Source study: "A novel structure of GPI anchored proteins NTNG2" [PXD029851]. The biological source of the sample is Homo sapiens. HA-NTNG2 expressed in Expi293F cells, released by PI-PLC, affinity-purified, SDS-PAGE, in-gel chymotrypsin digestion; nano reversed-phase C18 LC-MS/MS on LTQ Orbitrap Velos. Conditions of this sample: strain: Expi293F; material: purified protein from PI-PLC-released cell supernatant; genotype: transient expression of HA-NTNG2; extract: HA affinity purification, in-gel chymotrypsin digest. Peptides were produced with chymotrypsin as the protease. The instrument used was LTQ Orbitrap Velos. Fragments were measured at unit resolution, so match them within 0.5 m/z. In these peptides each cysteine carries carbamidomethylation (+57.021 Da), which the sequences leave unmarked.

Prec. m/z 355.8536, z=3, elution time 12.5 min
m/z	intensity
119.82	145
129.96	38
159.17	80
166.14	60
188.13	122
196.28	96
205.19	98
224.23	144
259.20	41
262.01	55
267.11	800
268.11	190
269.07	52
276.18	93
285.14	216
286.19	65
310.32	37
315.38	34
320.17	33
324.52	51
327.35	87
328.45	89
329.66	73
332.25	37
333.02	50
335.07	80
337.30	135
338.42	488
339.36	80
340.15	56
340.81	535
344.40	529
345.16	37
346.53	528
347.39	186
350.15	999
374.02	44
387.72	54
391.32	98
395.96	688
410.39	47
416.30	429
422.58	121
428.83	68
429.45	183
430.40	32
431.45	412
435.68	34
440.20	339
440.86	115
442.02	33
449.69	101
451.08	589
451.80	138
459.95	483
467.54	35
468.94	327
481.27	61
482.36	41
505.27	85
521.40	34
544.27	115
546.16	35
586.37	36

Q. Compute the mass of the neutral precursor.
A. The value is 1064.539 Da, the product of (m/z − 1.00728) and 3.

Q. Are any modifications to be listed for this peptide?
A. None.

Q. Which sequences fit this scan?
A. FQDKRVSW
Assignment confidence: 0.99

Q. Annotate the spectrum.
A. 159.17 immonium W | 205.19 y1 | 276.18 b2 | 338.42 y5(2+) or b5(2+) | 350.15 p-H2O(3+) | 391.32 y3 or b3 | 395.96 y6(2+) | 431.45 b7(2+) | 459.95 y7(2+)

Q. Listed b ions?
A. b2 and b7.

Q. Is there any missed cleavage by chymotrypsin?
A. Missed sites: 1, after F1.

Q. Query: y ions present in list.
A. y1, y6 and y7.